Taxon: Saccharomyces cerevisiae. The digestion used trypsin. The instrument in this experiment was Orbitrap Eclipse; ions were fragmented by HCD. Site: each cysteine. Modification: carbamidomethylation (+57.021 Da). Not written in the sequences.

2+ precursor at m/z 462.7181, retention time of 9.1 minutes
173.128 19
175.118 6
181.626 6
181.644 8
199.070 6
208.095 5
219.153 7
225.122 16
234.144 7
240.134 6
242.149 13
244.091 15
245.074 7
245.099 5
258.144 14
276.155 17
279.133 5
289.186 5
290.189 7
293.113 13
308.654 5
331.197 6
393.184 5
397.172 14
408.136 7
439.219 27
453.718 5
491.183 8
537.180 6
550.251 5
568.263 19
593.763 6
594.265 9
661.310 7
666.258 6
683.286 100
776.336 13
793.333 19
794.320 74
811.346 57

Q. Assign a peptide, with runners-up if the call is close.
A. LQDEYEK
Assignment confidence: almost certain
Other contenders: none

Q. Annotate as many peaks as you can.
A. b2-NH3 225.122, b2 242.149, internal-QD 244.091, internal-DE 245.074, y2-H2O 258.144, y2 276.155, internal-EY 293.113, y6-H2O++ 397.172, y3 439.219, prec-H2O++ 453.718, internal-DEYE 537.180, y4-H2O 550.251, y4 568.263, y5-NH3 666.258, y5 683.286, y6-H2O 793.333, y6-NH3 794.320, y6 811.346

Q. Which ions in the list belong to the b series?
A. b2.

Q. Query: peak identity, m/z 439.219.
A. The annotation at m/z 439.219 is y3, which stands for the last 3 residues (YEK), charge 1+.

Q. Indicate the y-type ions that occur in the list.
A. y2, y3, y4, y5 and y6.